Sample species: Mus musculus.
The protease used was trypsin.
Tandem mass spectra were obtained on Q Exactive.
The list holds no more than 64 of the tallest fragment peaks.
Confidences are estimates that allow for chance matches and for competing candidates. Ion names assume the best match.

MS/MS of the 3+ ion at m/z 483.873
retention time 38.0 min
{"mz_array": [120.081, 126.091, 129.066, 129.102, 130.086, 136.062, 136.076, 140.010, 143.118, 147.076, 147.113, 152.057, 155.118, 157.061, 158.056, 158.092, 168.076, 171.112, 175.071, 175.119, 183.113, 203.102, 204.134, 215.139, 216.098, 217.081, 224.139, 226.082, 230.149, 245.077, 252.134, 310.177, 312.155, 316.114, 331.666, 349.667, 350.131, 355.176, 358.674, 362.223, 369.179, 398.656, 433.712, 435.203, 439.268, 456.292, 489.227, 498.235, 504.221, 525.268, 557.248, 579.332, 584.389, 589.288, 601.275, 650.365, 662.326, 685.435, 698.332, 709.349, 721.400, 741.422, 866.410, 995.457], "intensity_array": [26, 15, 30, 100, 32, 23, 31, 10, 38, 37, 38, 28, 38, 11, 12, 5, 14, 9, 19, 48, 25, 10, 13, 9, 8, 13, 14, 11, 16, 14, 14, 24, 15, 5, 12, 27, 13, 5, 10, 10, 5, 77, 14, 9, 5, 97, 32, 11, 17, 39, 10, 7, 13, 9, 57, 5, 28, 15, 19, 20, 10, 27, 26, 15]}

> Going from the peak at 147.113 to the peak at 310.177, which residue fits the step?
Gap 163.064: tyrosine (Y), residue mass 163.063.

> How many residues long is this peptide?
Residues: 12.

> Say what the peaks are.
Imm-F 120.081
y1-18 129.102
y1-17 130.086
Imm-Y 136.076
a2 147.076
y1 147.113
b2-18 157.061
b2 175.071
y2 310.177
y5^2 331.666
y7^2 433.712
y8-18^2 489.227
y8^2 498.235
y4 525.268
y10-98^2 589.288
y5 662.326
y7 866.410
y8 995.457

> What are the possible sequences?
SSS[+79.9663]LEGFHSQYK
ID confidence: high, 90%